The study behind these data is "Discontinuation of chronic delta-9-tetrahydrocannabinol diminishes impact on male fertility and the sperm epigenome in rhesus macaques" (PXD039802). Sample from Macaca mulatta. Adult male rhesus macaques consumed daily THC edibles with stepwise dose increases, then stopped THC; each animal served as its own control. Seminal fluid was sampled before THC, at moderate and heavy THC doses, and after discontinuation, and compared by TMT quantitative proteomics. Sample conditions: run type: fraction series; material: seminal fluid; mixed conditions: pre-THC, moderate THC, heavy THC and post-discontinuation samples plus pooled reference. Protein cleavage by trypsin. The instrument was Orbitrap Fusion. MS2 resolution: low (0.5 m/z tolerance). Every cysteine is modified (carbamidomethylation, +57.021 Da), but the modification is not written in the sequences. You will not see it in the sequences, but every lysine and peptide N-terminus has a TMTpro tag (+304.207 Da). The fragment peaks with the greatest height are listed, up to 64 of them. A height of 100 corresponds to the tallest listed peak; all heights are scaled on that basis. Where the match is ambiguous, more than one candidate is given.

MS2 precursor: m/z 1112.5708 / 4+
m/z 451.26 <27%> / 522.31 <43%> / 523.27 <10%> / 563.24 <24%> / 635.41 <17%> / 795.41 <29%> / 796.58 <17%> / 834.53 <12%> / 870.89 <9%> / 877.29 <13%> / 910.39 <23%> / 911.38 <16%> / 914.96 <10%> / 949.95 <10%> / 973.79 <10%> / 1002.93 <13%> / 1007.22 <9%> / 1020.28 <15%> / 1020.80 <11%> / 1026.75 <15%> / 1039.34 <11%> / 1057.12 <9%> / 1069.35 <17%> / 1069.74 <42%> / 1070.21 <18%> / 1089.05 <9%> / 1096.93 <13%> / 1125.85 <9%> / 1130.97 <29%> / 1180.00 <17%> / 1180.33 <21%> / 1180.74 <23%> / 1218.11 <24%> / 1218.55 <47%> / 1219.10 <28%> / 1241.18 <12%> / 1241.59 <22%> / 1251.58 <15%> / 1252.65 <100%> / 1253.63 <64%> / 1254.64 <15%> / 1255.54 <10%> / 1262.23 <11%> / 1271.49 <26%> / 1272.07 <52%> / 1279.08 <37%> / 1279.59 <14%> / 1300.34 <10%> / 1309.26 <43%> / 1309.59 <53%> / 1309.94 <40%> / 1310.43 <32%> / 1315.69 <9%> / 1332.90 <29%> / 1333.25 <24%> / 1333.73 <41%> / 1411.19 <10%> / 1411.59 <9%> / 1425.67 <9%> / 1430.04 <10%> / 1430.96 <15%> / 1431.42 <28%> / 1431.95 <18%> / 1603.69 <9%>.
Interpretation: LKCDEWSVNSAGKIECESAETTEDCIAK (confidence 99%)
Modifications: only the fixed ones
Molecular formula: C164[13C]28H312N40[15N]8O64S3
Monoisotopic mass: 4446.2499 Da
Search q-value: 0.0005
Precursor neutral mass: 4446.254 Da
Stretches of unproven order: L1-D4, E5-V8, S10-A11, G12-E15, C16-A19, T21-E23
Assignments: b26+++ 1309.59 | b24+++ 1218.55 | y2 522.31 | b20+++ 1069.74 | y4 795.41 | y1 451.26 | b4++ 563.24 | b27+++ 1333.25 | y5 910.39 | y8 1241.59 | y3 635.41 | y4 isotope 796.58 | y5 isotope 911.38 | b19+++ 1026.75 | y20++ 1411.19 | y2 isotope 523.27 | b11++ 949.95 | b20++ 1603.69 | b9++ 870.89 | b15++ 1315.69